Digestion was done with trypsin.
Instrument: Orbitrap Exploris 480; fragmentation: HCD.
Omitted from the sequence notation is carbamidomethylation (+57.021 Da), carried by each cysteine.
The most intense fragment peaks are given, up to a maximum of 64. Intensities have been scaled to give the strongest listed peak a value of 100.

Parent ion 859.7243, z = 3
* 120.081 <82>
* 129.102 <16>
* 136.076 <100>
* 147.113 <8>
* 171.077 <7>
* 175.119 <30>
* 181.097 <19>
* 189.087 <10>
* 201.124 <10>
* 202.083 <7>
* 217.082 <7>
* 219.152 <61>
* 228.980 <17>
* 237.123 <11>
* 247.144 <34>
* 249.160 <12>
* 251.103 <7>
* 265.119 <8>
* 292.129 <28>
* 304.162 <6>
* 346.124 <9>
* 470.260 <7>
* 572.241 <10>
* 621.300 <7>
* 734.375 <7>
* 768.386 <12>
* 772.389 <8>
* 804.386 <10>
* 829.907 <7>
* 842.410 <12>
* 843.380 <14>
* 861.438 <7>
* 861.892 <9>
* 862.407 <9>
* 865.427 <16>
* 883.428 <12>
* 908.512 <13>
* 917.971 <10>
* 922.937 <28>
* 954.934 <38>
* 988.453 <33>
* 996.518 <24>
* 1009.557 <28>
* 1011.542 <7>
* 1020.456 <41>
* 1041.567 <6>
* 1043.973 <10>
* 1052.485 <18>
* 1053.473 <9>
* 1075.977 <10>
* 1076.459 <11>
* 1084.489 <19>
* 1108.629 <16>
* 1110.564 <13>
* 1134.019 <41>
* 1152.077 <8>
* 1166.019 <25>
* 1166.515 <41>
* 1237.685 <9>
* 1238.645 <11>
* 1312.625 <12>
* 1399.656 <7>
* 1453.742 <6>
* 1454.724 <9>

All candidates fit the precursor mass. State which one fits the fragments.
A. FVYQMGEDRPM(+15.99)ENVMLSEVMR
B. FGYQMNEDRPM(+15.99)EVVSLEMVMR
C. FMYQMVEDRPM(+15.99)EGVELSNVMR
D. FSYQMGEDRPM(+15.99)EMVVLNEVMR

Option A. Compare the matched b and y ions: 11 for A, 2 for B, 1 for C and 1 for D.

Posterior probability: 95%
Annotation: 120.081: immonium F, 136.076: immonium Y, 175.119: y1, 189.087: SE-CO internal, 201.124: LS internal, 217.082: SE internal, 219.152: a2, 247.144: b2, 292.129: YQ internal, 621.300: y5, 734.375: y6, 772.389: y13-CH4SO 2+, 804.386: y13 2+, 829.907: y14-CH4SO 2+, 861.892: y14 2+, 865.427: y7, 922.937: y16-CH4SO 2+, 954.934: y16 2+, 988.453: y17-CH4SO 2+, 1020.456: y17 2+, 1052.485: y18-CH4SO 2+, 1075.977: y18-NH3 2+, 1084.489: y18 2+, 1134.019: y19-CH4SO 2+, 1166.019: y19 2+, 1166.515: y19 2+ 13C
Likely also present: DYGVHPTLINSDSTSL, 2+, precursor 859.92. Ions: 883.428: b8, 996.518: b9, 1110.564: b10, 1399.656: b13